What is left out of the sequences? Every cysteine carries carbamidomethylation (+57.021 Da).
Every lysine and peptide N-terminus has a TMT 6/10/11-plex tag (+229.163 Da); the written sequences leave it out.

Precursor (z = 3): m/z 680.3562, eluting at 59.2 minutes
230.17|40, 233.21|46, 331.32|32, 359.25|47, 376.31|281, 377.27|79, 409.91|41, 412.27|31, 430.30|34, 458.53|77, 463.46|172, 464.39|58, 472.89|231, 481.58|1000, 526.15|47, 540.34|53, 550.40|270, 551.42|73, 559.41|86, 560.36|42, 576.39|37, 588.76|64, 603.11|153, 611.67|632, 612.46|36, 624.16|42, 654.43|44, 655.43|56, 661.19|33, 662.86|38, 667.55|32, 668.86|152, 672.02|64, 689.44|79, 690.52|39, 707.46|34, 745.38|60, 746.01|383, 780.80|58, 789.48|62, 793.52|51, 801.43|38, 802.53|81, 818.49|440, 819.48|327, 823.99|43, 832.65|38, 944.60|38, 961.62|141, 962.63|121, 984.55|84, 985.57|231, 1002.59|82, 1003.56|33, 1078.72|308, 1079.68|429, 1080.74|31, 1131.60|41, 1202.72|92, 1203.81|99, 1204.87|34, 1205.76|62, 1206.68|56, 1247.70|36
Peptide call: M(ox)QALEPYPANESSK
Posterior probability: 99%
Mods: oxidation on M1 | Elemental formula: C83[13C]8H145N19[15N]2O29S | Calculated mass: 2038.0447 Da | Share of listed intensity explained: 50% | Backbone bonds with an ion: 8 of 13 | Protein: mRNA cap guanine-N(7) methyltransferase (RNMT, O43148) | Residues: 415-428 | Taxon: Homo sapiens | Order taken from the database: M1-A3, P6-Y7, P8-A9, N10-E11
Assignments:
ion	m/z
y7 2+	481.58
y9 2+	611.67
b5	818.49
b7	1078.72
y1	376.31
y3	550.40
y2	463.46
y7	961.62
b3-NH3	559.41
b4	689.44
y3 isotope	551.42
b10-H2O 2+	672.02
b11 2+	745.38
y2 isotope	464.39
y5	793.52
b3-NH3 isotope	560.36
b4 isotope	690.52
b5-NH3	801.43
b3	576.39

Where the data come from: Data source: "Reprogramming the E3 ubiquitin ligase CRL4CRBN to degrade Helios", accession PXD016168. Material from Homo sapiens was analysed. The sample: run type: fraction series; strain: Jurkat; material: cells; health: T-cell acute lymphoblastic leukemia cell line; time: 4 hours; tmt channels: vehicle (DMSO) x3, ALV1 1 µM, ALV2 1 µM; fraction: 18. The proteins underwent trypsin digestion. How were the spectra acquired? On Orbitrap Fusion Lumos, using CID. Expect fragment mass errors of up to 0.5 m/z.